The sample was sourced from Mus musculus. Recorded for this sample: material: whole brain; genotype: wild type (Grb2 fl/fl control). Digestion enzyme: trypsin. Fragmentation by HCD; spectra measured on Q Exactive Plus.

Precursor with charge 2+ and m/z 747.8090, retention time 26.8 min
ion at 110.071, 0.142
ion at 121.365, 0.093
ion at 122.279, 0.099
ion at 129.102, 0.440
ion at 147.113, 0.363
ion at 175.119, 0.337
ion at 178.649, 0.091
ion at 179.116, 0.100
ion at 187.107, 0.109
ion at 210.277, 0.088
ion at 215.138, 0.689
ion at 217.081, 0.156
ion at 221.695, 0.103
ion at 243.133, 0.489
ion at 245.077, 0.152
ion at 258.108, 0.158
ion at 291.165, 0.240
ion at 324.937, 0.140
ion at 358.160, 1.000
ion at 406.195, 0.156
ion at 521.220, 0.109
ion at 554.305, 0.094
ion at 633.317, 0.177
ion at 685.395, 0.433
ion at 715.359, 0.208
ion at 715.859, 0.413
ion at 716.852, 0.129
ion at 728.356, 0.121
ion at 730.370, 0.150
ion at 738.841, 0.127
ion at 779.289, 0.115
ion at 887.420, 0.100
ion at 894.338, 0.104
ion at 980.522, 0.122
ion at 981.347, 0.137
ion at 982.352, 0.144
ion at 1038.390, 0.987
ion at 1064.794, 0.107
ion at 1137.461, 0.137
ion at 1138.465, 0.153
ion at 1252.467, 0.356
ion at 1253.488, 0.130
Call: IEDVGSDEEDDSGK, high, 99%
Molecular formula: C58H91N15O31; Precursor error: +1.9 ppm; Matched intensity: 61%; Cleavages seen: 9 of 13; Precursor neutral mass: 1493.603 Da; Stretches of unproven order: I1-E2, D7-E9, S12-G13
What each peak is:
- y1-H2O, 129.102
- y1, 147.113
- y2-NH3, 187.107
- a2, 215.138
- internal-ED-CO, 217.081
- b2, 243.133
- internal-ED, 245.077
- y3, 291.165
- b3, 358.160
- y4, 406.195
- y5, 521.220
- y8, 894.338
- y9, 981.347
- y9 iso1, 982.352
- y10, 1038.390
- y11, 1137.461
- y11 iso1, 1138.465
- y12, 1252.467